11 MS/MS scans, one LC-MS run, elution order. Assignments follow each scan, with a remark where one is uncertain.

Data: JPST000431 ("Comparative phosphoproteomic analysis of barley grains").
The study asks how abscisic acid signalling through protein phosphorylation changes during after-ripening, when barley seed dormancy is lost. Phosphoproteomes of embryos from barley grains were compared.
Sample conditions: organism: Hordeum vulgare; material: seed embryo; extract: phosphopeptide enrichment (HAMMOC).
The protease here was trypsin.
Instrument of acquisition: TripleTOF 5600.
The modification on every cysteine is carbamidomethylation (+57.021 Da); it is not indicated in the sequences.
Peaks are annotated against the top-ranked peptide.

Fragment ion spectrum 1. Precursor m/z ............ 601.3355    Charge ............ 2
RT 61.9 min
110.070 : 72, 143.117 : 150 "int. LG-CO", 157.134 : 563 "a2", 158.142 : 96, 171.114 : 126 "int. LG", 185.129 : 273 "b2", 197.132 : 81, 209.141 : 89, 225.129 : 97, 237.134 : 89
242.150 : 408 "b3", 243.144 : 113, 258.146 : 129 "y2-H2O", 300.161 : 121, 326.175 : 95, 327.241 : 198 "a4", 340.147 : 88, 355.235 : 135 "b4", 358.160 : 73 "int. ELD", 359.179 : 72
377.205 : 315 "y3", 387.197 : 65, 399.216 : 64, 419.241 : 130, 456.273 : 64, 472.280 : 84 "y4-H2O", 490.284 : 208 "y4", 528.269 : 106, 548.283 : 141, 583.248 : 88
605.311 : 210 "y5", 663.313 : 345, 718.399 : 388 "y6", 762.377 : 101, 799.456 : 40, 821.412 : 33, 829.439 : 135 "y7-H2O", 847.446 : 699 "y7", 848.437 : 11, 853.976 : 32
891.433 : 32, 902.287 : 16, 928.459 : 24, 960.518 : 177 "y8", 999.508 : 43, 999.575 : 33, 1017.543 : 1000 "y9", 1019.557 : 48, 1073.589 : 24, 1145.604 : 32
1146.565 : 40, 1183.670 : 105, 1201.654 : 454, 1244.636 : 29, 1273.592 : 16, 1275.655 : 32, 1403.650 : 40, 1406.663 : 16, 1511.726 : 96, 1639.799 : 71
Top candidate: ALGLELDLTEK (0.99)
Formula: C53H92N12O19 | Precursor error: -3.1 ppm

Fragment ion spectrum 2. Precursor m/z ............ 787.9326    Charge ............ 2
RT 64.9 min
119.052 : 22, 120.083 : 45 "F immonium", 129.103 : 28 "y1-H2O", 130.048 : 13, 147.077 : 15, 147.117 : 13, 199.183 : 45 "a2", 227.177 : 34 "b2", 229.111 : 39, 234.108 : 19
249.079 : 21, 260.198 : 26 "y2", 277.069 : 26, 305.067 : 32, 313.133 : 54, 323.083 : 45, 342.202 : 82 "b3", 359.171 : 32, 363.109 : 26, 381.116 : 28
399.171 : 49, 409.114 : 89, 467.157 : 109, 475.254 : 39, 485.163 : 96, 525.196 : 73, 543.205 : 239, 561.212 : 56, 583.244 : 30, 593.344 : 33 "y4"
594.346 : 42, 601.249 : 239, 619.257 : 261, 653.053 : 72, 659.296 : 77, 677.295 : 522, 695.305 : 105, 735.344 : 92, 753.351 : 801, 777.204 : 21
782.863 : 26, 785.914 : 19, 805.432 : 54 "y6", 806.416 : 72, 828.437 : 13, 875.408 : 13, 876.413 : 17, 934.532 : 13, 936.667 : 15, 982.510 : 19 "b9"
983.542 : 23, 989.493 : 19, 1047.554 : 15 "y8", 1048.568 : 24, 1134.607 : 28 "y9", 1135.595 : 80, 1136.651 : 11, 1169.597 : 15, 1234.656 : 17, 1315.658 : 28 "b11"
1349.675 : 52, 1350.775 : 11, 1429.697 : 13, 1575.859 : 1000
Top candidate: LIDVSNKPDWFLK (0.90)
Formula: C75H115N17O20 | Precursor error: +0.1 ppm

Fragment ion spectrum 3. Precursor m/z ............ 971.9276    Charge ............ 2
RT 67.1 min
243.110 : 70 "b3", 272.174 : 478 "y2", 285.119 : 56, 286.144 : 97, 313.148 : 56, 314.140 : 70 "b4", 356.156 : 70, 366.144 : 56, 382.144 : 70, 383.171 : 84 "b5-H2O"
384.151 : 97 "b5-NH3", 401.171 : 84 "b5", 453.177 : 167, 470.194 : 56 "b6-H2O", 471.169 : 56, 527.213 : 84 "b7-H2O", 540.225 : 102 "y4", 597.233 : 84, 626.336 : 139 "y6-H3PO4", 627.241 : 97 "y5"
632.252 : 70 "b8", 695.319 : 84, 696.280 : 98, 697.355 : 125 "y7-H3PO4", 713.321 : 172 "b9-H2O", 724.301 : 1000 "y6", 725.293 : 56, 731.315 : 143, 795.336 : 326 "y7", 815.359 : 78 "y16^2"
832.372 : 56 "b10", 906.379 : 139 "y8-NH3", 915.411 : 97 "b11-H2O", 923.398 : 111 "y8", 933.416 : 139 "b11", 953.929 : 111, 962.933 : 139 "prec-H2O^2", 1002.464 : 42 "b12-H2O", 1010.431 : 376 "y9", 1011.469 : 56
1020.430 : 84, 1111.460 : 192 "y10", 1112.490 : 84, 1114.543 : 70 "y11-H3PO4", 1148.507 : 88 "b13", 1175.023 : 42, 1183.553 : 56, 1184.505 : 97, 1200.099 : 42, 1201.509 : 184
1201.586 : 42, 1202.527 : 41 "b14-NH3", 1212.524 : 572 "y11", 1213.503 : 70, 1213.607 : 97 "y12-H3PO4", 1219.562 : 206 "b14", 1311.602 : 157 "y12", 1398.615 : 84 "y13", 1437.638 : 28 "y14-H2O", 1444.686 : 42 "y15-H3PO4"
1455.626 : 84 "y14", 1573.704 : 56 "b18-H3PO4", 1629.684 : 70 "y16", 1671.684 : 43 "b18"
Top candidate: GANASSGSVTTSQAPSST[+79.9663]PR (0.90); GANASSGSVTTSQAPSS[+79.9663]TPR (0.05)
These differ only in where the modification sits.
Formula: C73H124N25O35P | Precursor error: -1.2 ppm

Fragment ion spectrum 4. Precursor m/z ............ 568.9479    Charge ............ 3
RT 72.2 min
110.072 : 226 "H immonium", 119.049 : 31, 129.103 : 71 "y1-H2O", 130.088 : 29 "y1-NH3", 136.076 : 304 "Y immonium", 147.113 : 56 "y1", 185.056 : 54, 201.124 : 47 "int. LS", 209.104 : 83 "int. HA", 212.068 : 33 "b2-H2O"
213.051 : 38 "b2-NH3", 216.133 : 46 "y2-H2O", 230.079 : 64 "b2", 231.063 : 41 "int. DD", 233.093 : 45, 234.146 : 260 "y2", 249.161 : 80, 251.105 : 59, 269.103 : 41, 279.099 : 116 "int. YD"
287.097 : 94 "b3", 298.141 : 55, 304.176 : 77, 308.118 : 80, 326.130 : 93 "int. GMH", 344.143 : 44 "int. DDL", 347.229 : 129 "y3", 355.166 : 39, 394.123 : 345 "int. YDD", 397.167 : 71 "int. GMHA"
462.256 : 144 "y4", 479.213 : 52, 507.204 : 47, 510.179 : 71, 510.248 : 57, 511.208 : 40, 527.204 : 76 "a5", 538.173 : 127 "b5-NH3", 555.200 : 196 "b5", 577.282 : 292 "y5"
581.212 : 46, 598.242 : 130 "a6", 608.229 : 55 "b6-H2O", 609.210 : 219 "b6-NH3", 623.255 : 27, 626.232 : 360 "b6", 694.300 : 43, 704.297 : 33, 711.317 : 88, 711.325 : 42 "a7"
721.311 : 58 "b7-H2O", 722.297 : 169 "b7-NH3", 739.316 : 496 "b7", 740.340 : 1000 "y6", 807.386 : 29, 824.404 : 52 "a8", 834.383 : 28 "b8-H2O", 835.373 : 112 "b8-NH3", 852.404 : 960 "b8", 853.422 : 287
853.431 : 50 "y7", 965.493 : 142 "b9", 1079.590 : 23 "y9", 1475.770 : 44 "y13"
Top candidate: DNGMHALIIYDDLSK (0.99)
Formula: C74H117N19O25S | Precursor error: +1.8 ppm

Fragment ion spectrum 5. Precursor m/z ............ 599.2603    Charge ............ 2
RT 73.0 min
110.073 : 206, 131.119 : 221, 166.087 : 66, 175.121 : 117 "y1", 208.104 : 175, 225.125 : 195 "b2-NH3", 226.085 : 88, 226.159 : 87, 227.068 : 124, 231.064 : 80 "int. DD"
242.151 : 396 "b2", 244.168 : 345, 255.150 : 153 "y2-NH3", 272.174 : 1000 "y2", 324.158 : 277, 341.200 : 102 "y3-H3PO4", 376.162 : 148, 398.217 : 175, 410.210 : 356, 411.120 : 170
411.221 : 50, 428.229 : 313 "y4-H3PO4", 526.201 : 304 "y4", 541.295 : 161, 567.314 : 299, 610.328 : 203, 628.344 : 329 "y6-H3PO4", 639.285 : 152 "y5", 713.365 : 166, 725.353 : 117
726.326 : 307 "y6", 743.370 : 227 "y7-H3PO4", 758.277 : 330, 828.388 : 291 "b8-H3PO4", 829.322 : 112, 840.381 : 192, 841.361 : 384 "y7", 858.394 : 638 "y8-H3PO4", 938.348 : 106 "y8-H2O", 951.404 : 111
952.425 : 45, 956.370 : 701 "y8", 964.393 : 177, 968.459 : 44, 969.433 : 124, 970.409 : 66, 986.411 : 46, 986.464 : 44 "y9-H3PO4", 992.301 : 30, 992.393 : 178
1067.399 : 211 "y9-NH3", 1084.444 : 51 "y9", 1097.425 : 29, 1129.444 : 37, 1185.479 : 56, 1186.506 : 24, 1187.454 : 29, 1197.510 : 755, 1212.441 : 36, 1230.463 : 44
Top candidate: IQDDSISS[+79.9663]PR (0.98)
Formula: C45H77N14O22P | Precursor error: -1.2 ppm

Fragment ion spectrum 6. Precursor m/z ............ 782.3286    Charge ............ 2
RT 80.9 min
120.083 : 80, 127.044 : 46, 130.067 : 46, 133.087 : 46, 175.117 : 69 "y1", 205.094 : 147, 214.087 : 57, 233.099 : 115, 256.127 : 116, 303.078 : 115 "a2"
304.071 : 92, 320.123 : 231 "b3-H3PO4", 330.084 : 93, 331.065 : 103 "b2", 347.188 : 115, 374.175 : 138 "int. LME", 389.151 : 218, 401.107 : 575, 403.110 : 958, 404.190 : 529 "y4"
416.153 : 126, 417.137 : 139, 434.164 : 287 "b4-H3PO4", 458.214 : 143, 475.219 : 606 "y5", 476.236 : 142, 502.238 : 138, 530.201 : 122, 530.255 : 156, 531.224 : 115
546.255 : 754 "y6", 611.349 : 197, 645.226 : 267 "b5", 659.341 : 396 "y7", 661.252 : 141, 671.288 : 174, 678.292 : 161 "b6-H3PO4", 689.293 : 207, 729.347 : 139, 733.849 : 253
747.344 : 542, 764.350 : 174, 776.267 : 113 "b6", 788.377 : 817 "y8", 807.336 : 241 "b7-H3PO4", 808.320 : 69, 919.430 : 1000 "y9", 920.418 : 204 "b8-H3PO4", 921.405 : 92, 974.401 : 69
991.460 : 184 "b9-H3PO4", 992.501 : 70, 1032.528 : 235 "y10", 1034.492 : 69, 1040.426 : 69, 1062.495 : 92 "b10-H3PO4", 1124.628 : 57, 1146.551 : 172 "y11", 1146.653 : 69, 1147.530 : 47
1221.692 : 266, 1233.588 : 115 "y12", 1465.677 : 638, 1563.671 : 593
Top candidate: S[+79.9663]YSNLMELAAGGDR (0.98)
Formula: C61H99N18O26PS | Precursor error: -0.6 ppm

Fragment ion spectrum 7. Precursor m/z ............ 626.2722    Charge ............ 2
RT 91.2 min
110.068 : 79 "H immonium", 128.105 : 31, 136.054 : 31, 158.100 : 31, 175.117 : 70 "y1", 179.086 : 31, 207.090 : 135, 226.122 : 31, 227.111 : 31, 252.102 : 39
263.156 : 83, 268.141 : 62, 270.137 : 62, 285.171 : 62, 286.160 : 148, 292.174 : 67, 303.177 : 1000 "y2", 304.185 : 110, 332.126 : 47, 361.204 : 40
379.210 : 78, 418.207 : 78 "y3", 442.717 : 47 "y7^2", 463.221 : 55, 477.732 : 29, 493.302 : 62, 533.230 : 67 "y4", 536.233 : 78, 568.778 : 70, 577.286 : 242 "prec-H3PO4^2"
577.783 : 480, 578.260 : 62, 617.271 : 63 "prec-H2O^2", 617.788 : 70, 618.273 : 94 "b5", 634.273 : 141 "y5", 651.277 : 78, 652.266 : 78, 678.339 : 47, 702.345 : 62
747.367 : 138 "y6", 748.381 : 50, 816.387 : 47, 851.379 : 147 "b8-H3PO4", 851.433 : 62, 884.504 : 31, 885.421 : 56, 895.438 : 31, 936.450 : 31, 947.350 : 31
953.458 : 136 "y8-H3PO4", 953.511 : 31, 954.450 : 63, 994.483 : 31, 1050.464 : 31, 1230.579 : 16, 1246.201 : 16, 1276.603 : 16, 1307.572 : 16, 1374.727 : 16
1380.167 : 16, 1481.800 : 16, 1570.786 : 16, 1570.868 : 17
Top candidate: SLS[+79.9663]HLTDDQR (0.70); S[+79.9663]LSHLTDDQR (0.30)
These differ only in where the modification sits.

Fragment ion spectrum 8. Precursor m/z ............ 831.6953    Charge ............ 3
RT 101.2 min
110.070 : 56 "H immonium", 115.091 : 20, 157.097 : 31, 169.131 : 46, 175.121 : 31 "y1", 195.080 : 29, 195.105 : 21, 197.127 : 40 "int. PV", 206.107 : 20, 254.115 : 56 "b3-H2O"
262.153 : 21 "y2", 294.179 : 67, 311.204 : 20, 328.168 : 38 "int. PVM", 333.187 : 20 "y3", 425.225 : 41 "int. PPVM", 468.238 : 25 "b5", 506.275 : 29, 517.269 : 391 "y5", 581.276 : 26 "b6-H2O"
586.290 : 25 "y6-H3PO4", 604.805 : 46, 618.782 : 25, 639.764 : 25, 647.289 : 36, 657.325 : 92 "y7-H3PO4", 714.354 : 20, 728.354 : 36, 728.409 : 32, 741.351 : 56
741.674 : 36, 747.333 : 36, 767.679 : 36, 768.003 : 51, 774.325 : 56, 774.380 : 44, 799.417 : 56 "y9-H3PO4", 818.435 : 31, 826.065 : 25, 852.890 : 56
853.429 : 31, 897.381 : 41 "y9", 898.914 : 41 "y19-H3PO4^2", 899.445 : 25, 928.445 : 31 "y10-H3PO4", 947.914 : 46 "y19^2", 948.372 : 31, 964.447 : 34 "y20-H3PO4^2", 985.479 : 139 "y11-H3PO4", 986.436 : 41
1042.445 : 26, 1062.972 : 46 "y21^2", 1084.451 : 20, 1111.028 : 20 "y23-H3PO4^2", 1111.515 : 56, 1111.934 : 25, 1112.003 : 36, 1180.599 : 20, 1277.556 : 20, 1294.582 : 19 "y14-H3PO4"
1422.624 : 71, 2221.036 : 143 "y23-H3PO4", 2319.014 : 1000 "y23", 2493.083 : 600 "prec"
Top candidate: SSPPVMTTNSVDGHGEAAAS[+79.9663]PSASR (0.99)
Formula: C97H158N31O42PS | Precursor error: +0.1 ppm

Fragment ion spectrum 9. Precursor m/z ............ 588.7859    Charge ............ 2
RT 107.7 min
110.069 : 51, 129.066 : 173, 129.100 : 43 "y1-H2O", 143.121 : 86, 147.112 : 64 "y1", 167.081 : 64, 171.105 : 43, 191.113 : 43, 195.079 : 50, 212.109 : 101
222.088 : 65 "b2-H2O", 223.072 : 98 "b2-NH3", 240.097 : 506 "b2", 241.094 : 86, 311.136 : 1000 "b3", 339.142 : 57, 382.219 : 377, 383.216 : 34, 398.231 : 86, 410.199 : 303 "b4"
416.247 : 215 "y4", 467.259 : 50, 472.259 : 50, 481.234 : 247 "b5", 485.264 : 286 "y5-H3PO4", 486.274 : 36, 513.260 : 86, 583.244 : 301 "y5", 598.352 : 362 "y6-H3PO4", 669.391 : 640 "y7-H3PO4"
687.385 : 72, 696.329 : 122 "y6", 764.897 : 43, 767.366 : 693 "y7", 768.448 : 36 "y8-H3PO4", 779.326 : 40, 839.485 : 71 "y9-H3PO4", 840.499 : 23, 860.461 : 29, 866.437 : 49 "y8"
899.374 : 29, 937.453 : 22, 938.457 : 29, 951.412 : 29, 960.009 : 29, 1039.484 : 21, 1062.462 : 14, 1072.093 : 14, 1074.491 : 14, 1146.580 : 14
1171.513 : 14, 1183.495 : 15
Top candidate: [-17.0265]-QQAVAIS[+79.9663]PTAK (0.99)
Formula: C48H82N13O19P | Precursor error: -1.3 ppm

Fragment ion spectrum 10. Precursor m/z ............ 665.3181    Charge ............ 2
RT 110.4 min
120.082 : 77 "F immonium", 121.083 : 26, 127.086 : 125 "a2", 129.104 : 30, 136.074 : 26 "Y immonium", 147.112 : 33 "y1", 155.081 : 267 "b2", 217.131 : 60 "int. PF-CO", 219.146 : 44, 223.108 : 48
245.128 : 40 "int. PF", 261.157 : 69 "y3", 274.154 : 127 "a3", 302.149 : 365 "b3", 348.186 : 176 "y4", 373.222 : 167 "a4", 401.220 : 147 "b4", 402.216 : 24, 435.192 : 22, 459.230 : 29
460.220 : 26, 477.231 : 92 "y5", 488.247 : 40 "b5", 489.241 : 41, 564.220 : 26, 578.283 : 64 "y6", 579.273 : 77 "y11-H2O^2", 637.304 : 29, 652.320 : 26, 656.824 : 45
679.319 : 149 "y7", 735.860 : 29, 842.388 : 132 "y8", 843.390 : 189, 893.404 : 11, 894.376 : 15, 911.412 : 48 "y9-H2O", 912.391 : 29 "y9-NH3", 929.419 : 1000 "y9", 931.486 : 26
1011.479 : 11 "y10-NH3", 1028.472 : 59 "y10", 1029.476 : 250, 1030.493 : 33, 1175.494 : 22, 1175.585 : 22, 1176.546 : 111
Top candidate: GPFVSYTTESGGK (0.99)
Formula: C59H88N14O21 | Precursor error: -2.4 ppm

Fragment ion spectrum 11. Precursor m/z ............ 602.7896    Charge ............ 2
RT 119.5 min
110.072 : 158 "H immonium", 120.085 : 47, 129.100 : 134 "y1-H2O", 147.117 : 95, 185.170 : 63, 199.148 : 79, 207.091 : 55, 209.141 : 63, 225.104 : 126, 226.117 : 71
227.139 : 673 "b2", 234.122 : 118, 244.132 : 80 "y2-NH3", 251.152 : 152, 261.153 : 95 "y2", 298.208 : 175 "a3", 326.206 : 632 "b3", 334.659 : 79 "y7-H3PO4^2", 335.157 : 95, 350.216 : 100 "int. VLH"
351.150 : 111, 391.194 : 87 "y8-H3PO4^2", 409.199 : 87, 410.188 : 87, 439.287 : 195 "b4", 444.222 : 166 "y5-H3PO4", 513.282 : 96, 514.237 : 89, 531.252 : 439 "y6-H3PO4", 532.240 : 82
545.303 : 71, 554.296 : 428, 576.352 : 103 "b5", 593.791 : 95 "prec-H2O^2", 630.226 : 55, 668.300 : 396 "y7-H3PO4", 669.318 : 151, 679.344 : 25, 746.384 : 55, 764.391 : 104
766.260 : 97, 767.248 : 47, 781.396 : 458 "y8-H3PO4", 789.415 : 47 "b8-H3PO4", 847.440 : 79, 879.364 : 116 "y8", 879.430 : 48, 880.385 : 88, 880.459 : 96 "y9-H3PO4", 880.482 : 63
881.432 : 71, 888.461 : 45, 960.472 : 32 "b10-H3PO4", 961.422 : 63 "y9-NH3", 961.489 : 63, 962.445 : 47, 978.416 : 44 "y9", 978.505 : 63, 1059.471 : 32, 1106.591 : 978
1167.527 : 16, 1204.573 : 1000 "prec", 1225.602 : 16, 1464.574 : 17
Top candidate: [+42.0106]-ALVLHSGS[+79.9663]GNK (0.55); [+42.0106]-ALVLHS[+79.9663]GSGNK (0.45)
These differ only in where the modification sits.